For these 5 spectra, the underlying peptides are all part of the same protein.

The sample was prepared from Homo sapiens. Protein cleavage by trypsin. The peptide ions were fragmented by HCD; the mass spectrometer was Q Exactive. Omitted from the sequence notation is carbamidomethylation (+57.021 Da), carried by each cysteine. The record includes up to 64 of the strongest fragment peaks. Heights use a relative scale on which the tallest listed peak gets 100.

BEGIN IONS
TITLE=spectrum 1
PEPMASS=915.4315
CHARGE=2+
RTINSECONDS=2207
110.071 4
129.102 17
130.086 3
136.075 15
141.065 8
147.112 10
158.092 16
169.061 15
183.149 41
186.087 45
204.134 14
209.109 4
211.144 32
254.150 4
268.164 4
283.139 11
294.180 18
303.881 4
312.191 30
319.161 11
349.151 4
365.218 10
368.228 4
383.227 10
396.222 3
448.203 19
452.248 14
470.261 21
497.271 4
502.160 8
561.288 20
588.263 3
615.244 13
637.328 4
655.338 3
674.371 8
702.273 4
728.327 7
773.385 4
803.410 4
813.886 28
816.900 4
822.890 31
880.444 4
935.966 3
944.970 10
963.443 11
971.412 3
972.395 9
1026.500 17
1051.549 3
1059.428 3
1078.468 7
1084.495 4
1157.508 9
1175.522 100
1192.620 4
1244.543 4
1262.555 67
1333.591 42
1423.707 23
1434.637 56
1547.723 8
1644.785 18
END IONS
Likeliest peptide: GQPLTASPDCEIIEDGK [secure, 99%]
Identified fragments: 129.102 y(1)-H2O | 130.086 y(1)-NH3 | 147.112 y(1) | 158.092 a(2) | 169.061 b(2)-NH3 | 183.149 internal PL-CO | 186.087 b(2) | 204.134 y(2) | 211.144 internal PL | 283.139 b(3) | 294.180 internal PLT-H2O | 312.191 internal PLT | 319.161 y(3) | 368.228 a(4) | 383.227 internal PLTA | 396.222 b(4) | 448.203 y(4) | 470.261 internal PLTAS | 497.271 b(5) | 502.160 internal PDCE | 561.288 y(5) | 588.263 y(10)²⁺ | 615.244 internal PDCEI | 637.328 b(7)-H2O | 655.338 b(7) | 674.371 y(6) | 728.327 internal PDCEII | 803.410 y(7) | 813.886 y(15)-H2O²⁺ | 822.890 y(15)²⁺ | 963.443 y(8) | 1078.468 y(9) | 1157.508 y(10)-H2O | 1175.522 y(10) | 1244.543 y(11)-H2O | 1262.555 y(11) | 1333.591 y(12) | 1434.637 y(13) | 1547.723 y(14) | 1644.785 y(15)

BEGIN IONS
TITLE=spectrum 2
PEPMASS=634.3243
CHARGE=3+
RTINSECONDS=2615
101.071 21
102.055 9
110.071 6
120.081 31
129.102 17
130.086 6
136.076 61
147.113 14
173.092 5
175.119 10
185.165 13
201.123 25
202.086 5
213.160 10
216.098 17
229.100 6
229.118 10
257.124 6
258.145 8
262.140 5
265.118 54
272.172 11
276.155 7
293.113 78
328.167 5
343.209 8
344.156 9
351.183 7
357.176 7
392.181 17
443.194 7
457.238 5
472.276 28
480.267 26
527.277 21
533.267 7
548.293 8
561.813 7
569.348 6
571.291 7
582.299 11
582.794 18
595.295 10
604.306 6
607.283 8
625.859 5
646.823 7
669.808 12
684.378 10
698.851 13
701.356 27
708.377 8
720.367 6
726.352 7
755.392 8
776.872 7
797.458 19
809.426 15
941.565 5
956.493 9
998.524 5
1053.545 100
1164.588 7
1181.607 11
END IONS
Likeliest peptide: YEVLSQQPFTLDHAPR [secure, 99%]
Identified fragments: 101.071 Imm-Q | 102.055 Imm-E | 110.071 Imm-H | 120.081 Imm-F | 136.076 Imm-Y | 175.119 y(1) | 185.165 internal VL-CO | 201.123 internal LS | 213.160 internal VL | 216.098 internal SQ | 229.118 internal EV | 257.124 internal QQ | 265.118 a(2) | 272.172 y(2) | 293.113 b(2) | 343.209 y(3) | 344.156 internal SQQ | 392.181 b(3) | 457.238 internal LSQQ | 480.267 y(4) | 527.277 y(9)²⁺ | 582.299 y(10)-H2O²⁺ | 582.794 y(10)-NH3²⁺ | 595.295 y(5) | 646.823 y(11)-NH3²⁺ | 698.851 y(12)²⁺ | 708.377 y(6) | 755.392 y(13)²⁺ | 809.426 y(7) | 956.493 y(8) | 1053.545 y(9) | 1164.588 y(10)-NH3 | 1181.607 y(10)

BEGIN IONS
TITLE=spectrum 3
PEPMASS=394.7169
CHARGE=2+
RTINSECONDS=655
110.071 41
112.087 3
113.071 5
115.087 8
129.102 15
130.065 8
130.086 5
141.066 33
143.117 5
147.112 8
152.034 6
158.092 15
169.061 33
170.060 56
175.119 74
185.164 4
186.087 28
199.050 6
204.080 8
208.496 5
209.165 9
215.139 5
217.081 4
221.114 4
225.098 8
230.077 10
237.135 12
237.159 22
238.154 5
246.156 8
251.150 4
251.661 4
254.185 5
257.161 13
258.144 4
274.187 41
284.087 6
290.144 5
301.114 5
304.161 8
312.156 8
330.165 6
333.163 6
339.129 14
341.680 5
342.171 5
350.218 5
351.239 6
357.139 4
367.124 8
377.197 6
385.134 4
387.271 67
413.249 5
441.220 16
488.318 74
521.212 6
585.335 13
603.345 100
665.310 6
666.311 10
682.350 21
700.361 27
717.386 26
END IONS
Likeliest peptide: ANDTLVR [secure, 99%]
Identified fragments: 112.087 Imm-R-NH3 | 158.092 a(2) | 169.061 b(2)-NH3 | 175.119 y(1) | 186.087 b(2) | 215.139 internal TL | 217.081 internal DT | 230.077 internal ND | 257.161 y(2)-NH3 | 274.187 y(2) | 284.087 b(3)-NH3 | 301.114 b(3) | 312.156 internal DTL-H2O | 330.165 internal DTL | 385.134 b(4)-NH3 | 387.271 y(3) | 488.318 y(4) | 585.335 y(5)-H2O | 603.345 y(5) | 700.361 y(6)-NH3 | 717.386 y(6)

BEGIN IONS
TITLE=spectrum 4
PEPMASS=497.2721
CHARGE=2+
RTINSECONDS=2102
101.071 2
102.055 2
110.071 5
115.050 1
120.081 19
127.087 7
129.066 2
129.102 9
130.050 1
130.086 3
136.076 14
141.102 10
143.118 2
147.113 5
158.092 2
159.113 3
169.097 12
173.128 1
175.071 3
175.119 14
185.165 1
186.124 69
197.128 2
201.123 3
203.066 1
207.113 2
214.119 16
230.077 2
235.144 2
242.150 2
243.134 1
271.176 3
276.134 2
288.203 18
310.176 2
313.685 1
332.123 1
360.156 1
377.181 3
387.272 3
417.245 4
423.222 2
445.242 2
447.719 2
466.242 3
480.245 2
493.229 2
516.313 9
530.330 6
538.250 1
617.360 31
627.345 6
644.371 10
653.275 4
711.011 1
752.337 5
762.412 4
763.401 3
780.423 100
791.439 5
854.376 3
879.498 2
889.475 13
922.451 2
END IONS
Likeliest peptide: NVYSLEIR [secure, 99%]
Identified fragments: 102.055 Imm-E | 136.076 Imm-Y | 158.092 y(1)-NH3 | 173.128 internal SL-CO | 175.119 y(1) | 186.124 a(2) | 201.123 internal SL | 214.119 b(2) | 243.134 internal LE | 271.176 y(2)-NH3 | 288.203 y(2) | 360.156 b(3)-NH3 | 377.181 b(3) | 417.245 y(3) | 493.229 internal YSLE | 530.330 y(4) | 617.360 y(5) | 762.412 y(6)-H2O | 763.401 y(6)-NH3 | 780.423 y(6) | 879.498 y(7)
Further peaks fit a co-eluting peptide: DSFQEVLR (2+), giving 203.066 b(2) | 387.272 y(3) | 516.313 y(4) | 644.371 y(5) | 791.439 y(6)

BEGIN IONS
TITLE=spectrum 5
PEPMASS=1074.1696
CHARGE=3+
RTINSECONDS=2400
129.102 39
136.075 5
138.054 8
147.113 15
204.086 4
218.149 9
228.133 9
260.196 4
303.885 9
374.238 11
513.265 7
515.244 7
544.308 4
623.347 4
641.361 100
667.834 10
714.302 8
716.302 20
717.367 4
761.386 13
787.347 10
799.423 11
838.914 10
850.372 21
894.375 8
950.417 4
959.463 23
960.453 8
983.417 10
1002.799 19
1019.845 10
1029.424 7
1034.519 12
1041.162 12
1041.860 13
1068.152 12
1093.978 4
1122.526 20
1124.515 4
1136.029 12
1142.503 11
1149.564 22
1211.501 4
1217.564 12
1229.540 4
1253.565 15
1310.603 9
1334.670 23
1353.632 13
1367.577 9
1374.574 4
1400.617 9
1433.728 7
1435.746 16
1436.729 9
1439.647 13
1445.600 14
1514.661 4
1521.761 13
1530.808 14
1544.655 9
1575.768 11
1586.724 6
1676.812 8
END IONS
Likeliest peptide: VDKGDSGQYTCYAVNEVGKDSCTAQLNIK [secure, 99%]
Identified fragments: 129.102 y(1)-H2O | 136.075 Imm-Y | 147.113 y(1) | 260.196 y(2) | 374.238 y(3) | 515.244 b(5) | 667.834 y(12)²⁺ | 714.302 b(13)-H2O²⁺ | 717.367 y(13)²⁺ | 787.347 b(8) | 838.914 y(15)²⁺ | 894.375 b(16)²⁺ | 950.417 b(9) | 1002.799 y(27)³⁺ | 1034.519 y(9) | 1068.152 precursor-H2O³⁺ | 1093.978 b(20)²⁺ | 1136.029 y(20)²⁺ | 1149.564 y(10) | 1211.501 b(11) | 1217.564 y(21)²⁺ | 1334.670 y(12) | 1353.632 y(24)²⁺ | 1367.577 b(25)²⁺ | 1374.574 b(12) | 1433.728 y(13) | 1439.647 y(26)²⁺ | 1445.600 b(13) | 1544.655 b(14) | 1676.812 y(15)

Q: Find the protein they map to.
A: Titin (TTN, Q8WZ42).